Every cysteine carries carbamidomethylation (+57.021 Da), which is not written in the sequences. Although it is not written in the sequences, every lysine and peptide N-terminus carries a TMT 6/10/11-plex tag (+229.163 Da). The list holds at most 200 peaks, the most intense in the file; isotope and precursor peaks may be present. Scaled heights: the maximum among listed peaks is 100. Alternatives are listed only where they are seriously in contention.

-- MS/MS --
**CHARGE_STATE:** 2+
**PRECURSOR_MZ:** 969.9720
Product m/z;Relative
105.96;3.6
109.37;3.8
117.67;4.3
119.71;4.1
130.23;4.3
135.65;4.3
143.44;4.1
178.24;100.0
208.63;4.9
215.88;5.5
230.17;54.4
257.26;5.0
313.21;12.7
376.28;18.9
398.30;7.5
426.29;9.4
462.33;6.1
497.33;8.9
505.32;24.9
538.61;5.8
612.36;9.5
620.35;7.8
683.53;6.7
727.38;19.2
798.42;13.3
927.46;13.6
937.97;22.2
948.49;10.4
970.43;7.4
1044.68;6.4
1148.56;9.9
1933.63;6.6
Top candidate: M[Oxidation]LADDAEAGAEDEK
Chance of being right: 90%
Elemental formula: C74[13C]8H133N17[15N]2O32S | Source protein: Zinc finger CCCH domain-containing protein 4 (ZC3H4, Q9UPT8) | Position in protein: 481-494 | Protein's organism: Homo sapiens | Measured neutral mass: 1937.929 Da
Identified fragments:
- 376.28: y1
- 505.32: y2
- 620.35: y3
- 948.49: y7
- 1148.56: y9
- 426.29: b2-CH4SO
- 497.33: b3-CH4SO
- 612.36: b4-CH4SO
- 727.38: b5-CH4SO
- 798.42: b6-CH4SO
- 927.46: b7-CH4SO
- 937.97: p-CH4SO 2+
- 230.17: cleaved tag

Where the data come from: The sample originates from Homo sapiens. Secretomes dried, processed by SP3, digested with trypsin/LysC, TMT-labelled, pooled, high-pH reversed-phase fractionated into 8 fractions; nanoLC C18 50 cm, DDA on Q Exactive Plus or Orbitrap Fusion Lumos. The digesting enzyme was trypsin.